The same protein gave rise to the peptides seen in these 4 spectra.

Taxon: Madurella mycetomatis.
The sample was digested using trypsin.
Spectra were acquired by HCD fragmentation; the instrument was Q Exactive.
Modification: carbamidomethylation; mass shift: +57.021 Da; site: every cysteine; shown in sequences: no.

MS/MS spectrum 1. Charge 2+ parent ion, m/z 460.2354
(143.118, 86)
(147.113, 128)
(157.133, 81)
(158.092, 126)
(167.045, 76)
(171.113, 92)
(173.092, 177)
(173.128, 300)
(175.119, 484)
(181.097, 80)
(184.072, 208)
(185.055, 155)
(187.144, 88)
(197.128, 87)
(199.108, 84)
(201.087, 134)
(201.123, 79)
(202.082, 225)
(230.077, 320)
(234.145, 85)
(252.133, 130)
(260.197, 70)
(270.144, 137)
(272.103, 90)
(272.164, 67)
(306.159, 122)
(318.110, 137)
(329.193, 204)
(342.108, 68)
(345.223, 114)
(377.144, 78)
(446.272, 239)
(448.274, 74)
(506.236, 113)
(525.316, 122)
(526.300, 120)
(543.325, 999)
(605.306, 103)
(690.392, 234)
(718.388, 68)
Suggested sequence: NDFPTAVR - 99%
Annotation: y5 = 543.325 | y1 = 175.119 | b2 = 230.077 | y4 = 446.272 | y6 = 690.392 | a2 = 202.082 | int(TA) = 173.092 | int(PTA) = 270.144 | int(PTA-18) = 252.133 | y1-17 = 158.092 | y5-18 = 525.316 | y5-17 = 526.300 | y3 = 345.223 | int(AV) = 171.113 | int(AV-28) = 143.118 | int(PT) = 199.108 | int(PT-18) = 181.097 | b3 = 377.144 | y5^2+ = 272.164

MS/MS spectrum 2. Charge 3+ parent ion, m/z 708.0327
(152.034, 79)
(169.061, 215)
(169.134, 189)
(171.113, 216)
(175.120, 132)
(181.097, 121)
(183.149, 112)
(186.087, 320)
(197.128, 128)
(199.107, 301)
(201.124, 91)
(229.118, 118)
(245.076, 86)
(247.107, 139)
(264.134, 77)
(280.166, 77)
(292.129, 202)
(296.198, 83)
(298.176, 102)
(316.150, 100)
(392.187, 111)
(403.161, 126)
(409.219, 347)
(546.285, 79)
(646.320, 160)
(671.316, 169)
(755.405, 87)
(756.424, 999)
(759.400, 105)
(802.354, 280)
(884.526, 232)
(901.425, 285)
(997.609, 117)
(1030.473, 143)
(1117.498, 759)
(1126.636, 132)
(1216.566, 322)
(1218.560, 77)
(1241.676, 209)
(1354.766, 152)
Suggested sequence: GQYQQYLDELKPLREEL - 99%
Annotation: y6 = 756.424 | b2 = 186.087 | y7 = 884.526 | b2-17 = 169.061 | y10 = 1241.676 | y11 = 1354.766 | y9 = 1126.636 | y8 = 997.609 | y12^2+ = 759.400 | y4 = 546.285

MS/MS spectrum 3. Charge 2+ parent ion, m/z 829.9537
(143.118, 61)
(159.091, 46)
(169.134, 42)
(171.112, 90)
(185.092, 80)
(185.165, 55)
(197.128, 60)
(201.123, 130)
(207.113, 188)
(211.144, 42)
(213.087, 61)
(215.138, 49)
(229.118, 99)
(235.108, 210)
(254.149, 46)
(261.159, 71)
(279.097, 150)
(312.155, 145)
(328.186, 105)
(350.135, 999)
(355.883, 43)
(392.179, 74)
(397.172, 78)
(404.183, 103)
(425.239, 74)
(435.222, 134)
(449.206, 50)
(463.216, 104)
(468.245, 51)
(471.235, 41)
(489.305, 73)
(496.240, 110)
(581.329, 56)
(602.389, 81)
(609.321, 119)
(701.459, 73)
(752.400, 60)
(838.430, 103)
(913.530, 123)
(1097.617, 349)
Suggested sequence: AYDLVPSPDVLSAALK - 99%
Annotation: b3 = 350.135 | y11 = 1097.617 | b2 = 235.108 | a2 = 207.113 | int(YD) = 279.097 | int(PDV) = 312.155 | a4 = 435.222 | int(LS) = 201.123 | y9 = 913.530 | int(PSPDVL) = 609.321 | int(PSPDV) = 496.240 | int(DLV) = 328.186 | b4 = 463.216 | int(DL) = 229.118 | y6 = 602.389 | int(PS) = 185.092 | int(PSPD) = 397.172 | int(YDL) = 392.179 | int(DLVP) = 425.239 | y5 = 489.305 | y7 = 701.459 | int(PD) = 213.087 | int(VP) = 197.128 | int(VP-28) = 169.134

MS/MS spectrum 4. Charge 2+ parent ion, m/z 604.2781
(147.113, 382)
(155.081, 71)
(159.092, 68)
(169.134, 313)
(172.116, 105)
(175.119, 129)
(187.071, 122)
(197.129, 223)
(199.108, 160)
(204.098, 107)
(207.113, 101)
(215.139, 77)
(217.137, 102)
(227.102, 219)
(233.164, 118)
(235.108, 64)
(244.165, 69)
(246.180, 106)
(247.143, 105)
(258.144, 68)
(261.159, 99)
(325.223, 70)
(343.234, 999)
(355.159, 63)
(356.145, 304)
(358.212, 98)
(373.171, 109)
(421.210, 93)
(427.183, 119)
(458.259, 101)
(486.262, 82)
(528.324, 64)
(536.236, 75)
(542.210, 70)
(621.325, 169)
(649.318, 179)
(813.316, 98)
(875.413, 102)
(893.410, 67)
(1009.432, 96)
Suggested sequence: KEDLYPEEAN - 99%
Annotation: b3-17 = 356.145 | b5 = 649.318 | a5 = 621.325 | y2-17 = 187.071 | int(PEEA) = 427.183 | b3 = 373.171 | y2 = 204.098 | b7 = 875.413 | y5-17 = 542.210 | b2 = 258.144 | b3-18 = 355.159

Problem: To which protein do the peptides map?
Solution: Cytochrome c oxidase subunit 6, mitochondrial (MMYC01_201451, A0A175WCH5).

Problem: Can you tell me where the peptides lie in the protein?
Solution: AYDLVPSPDVLSAALK (89-104), NDFPTAVR (110-117), GQYQQYLDELKPLREEL (130-146), KEDLYPEEAN (151-160).

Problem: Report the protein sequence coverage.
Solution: Coverage 32% (51/160 residues).